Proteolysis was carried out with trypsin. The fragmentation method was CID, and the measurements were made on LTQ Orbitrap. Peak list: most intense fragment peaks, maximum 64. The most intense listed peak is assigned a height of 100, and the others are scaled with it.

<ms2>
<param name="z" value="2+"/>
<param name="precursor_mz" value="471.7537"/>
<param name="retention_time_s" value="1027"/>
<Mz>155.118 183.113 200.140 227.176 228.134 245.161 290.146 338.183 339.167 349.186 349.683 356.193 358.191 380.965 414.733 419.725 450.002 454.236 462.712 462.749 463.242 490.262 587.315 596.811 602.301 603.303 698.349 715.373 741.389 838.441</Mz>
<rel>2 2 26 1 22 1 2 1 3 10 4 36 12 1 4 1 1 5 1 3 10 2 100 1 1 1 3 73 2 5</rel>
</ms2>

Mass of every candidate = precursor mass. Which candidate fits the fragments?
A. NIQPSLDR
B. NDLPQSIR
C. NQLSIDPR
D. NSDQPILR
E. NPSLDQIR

Chosen: A (NIQPSLDR).

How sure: 0.99
Fragment ions: {"200.140": "a2", "228.134": "b2", "290.146": "y2", "338.183": "b3-18", "339.167": "b3-17", "349.186": "y6-18(2+)", "356.193": "b3", "358.191": "y6(2+)", "414.733": "y7(2+)", "462.749": "p-18(2+)", "463.242": "p-17(2+)", "490.262": "y4", "587.315": "y5", "698.349": "y6-17", "715.373": "y6"}